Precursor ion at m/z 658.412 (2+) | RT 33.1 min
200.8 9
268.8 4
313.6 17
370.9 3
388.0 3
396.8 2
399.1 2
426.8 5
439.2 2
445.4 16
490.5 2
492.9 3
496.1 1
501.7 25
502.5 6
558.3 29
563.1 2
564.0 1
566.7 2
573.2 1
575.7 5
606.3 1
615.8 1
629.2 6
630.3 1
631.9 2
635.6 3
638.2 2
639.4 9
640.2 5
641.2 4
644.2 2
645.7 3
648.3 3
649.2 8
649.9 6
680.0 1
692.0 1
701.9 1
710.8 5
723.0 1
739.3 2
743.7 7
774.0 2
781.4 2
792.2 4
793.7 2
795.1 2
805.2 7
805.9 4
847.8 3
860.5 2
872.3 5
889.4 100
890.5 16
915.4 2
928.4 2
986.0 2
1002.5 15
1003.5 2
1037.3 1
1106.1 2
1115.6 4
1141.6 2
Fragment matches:
200.8  b2
388.0  y3
445.4  y7++
501.7  y8++
558.3  y9++
629.2  y5
630.3  y5 isotope
649.2  parent-H2O++
792.2  y6
889.4  y7
890.5  y7 isotope
928.4  b8
1002.5  y8
1003.5  y8 isotope
1115.6  y9
1141.6  b10
Rank 1: SIILPYKIVNR
Match confidence: 0.99
Molecular formula: C62H106N16O15
Calculated monoisotopic mass: 1314.8024 Da
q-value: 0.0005
Species: Trichococcus patagoniensis
Precursor neutral mass: 1314.809 Da

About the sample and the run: The analysed material came from Trichococcus patagoniensis. The digesting enzyme was trypsin. Precursors were fragmented using CID; instrument: LTQ Orbitrap. Fragment masses are of low resolution, good to about 0.5 m/z.